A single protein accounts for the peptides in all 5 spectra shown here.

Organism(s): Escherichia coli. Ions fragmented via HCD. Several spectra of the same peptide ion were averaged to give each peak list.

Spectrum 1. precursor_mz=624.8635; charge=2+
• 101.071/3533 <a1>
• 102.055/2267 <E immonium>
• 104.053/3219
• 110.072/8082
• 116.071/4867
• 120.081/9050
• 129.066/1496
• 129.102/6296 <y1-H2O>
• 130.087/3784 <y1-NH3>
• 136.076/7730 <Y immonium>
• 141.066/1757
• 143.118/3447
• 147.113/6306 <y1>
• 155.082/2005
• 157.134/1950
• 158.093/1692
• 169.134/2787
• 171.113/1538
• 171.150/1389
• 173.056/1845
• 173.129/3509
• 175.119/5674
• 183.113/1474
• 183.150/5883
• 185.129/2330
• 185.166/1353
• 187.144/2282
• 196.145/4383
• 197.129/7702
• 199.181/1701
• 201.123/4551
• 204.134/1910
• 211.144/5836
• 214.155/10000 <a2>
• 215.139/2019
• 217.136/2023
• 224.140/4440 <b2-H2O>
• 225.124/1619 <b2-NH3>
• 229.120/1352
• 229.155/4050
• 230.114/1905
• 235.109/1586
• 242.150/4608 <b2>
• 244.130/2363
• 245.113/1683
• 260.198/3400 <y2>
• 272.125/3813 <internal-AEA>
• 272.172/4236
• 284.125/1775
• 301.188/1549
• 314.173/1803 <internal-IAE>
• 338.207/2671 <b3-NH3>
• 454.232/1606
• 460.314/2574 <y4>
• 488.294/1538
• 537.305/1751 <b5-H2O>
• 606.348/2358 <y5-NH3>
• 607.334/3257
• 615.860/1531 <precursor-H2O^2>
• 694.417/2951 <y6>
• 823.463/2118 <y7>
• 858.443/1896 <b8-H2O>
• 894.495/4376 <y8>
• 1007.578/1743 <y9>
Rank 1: QLIAEAYSLLK
Probability: 0.99

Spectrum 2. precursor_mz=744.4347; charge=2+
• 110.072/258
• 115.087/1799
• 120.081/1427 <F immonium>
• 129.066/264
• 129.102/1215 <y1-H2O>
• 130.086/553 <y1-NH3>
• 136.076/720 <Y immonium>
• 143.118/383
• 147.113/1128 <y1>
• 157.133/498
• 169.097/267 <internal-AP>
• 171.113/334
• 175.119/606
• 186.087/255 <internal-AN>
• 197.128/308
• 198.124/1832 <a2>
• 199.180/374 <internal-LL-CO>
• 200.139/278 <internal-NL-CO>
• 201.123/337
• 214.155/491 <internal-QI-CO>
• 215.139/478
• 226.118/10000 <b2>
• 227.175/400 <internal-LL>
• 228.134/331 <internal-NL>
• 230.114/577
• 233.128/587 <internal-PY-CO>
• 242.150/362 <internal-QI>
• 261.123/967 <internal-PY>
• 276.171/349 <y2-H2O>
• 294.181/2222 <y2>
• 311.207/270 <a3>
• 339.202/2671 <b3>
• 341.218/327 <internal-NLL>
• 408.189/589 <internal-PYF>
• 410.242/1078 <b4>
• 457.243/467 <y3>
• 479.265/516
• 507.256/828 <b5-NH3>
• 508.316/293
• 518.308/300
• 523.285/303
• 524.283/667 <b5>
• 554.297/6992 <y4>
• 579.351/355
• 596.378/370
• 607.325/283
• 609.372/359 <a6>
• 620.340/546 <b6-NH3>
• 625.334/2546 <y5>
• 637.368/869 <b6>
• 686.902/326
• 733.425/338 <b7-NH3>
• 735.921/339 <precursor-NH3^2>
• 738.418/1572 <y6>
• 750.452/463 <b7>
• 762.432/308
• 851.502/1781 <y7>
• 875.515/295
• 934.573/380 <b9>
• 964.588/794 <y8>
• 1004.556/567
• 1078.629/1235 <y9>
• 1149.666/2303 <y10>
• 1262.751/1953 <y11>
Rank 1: PQIANLLLAPYFK
Probability: 0.99

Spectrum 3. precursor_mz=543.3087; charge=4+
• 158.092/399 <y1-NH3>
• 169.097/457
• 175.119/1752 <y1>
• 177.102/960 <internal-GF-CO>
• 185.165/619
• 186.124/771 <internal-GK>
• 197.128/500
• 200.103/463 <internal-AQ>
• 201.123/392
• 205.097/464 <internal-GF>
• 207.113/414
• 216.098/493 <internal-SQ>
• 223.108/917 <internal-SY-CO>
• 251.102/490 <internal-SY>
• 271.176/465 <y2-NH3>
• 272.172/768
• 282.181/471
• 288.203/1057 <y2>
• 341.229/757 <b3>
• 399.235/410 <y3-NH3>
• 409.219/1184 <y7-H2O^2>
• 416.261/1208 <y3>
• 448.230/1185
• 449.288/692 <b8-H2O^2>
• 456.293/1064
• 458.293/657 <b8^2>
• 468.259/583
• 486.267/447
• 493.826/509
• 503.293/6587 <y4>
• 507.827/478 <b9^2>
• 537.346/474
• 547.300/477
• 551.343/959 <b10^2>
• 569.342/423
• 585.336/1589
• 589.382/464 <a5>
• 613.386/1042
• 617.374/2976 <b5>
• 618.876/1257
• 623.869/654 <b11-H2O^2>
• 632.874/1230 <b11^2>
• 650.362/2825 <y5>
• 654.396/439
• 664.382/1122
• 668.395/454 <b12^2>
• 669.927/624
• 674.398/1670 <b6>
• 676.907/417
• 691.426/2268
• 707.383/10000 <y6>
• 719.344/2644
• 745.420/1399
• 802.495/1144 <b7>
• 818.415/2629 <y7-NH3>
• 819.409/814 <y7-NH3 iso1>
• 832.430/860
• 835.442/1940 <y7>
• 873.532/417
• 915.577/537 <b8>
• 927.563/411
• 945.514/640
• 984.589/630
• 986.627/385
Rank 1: RALYLGKIVSYAQGFSQLR
Probability: 0.99

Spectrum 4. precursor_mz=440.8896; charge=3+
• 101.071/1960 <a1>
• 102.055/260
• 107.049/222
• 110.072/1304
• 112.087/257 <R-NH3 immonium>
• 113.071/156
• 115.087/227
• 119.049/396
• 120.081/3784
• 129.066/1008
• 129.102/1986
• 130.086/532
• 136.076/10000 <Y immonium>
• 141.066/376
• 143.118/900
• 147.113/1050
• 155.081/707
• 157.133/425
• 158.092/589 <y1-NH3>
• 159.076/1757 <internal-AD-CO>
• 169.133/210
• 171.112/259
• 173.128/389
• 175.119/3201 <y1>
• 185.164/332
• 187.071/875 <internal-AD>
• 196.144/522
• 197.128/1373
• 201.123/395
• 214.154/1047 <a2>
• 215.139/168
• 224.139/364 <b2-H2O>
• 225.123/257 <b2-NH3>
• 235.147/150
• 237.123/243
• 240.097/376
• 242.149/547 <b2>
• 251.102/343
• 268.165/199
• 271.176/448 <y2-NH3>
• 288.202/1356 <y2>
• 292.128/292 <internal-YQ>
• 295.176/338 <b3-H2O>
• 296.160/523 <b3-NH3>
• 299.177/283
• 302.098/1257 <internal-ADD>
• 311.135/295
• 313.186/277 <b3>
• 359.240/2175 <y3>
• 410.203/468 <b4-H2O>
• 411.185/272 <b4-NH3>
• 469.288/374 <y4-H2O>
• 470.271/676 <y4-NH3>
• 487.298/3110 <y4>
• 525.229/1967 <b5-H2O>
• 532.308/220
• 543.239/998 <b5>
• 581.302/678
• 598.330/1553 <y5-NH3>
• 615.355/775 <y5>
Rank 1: QIADDYQQALR
Probability: 0.99

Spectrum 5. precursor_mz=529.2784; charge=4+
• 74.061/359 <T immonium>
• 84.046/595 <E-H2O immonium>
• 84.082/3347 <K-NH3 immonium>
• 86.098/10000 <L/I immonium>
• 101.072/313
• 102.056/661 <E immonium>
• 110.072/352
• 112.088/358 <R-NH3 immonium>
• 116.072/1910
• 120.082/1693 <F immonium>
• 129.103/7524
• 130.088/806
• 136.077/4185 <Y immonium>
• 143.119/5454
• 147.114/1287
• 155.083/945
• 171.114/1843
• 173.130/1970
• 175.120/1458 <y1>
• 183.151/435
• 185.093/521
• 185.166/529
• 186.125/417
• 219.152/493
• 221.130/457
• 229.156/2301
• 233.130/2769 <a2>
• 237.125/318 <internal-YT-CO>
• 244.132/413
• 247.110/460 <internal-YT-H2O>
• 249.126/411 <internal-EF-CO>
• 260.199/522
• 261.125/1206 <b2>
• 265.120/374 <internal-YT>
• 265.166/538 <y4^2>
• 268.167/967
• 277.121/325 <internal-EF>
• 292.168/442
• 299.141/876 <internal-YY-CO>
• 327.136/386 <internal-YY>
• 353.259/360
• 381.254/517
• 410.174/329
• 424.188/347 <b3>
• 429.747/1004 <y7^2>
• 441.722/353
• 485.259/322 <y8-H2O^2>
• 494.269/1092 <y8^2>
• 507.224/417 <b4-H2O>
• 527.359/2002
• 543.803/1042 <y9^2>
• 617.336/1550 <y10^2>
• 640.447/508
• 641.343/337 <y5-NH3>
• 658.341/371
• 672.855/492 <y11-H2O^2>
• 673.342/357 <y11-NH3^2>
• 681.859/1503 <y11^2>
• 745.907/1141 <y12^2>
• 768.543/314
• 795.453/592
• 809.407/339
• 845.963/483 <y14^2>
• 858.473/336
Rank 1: PYYTVKEFVESLETPRR
Probability: 0.99

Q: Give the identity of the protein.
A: 6-phosphogluconate dehydrogenase, decarboxylating (gnd, P00350).

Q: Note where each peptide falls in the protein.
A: PYYTVKEFVESLETPRR (53-69), QLIAEAYSLLK (195-205), RALYLGKIVSYAQGFSQLR (323-341), PQIANLLLAPYFK (382-394), QIADDYQQALR (395-405).

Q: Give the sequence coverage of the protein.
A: In residues: 71 of 468, or 15%.